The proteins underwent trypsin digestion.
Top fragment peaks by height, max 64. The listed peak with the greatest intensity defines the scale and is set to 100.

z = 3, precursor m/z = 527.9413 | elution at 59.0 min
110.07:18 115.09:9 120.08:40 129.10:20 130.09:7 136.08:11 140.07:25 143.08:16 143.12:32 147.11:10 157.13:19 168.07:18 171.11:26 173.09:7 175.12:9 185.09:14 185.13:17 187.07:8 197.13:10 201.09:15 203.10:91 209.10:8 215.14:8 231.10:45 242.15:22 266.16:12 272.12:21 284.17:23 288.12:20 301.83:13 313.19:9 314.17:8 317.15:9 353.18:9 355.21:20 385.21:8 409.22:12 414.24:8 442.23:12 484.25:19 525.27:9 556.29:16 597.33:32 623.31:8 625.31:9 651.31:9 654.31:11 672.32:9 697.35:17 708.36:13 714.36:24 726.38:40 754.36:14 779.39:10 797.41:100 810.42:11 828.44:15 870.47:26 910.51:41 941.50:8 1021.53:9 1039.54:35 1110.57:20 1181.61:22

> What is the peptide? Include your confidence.
TEGIAAEIAELEAHK
Reliability: 99%

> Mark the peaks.
imm(H) (110.07) | int. AA-CO (115.09) | y1-H2O (129.10) | y1-NH3 (130.09) | int. AA (143.08) | int. GI-CO (143.12) | y1 (147.11) | int. IA-CO (157.13) | int. GI (171.11) | int. AE-CO (173.09) | int. IA (185.13) | int. EG (187.07) | int. AE (201.09) | a2 (203.10) | int. AH (209.10) | b2 (231.10) | int. GIA (242.15) | y2-H2O (266.16) | int. AAE (272.12) | y2 (284.17) | b3 (288.12) | int. GIAA (313.19) | int. AEI (314.17) | y3 (355.21) | int. IAAE (385.21) | y4 (484.25) | b6-H2O (525.27) | y5 (597.33) | b7-H2O (654.31) | b7 (672.32) | y6-H2O (708.36) | y6 (726.38) | y7 (797.41) | y8 (910.51) | y9-H2O (1021.53) | y9 (1039.54) | y10 (1110.57) | y11 (1181.61)

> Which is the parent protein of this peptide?
Structural maintenance of chromosomes protein (SMACR_01999, A0A8S8ZS30), residues 878 to 892.

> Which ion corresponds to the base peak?
m/z: 797.41 | Ion: y7 | Description: the last 7 residues (AELEAHK), charge 1+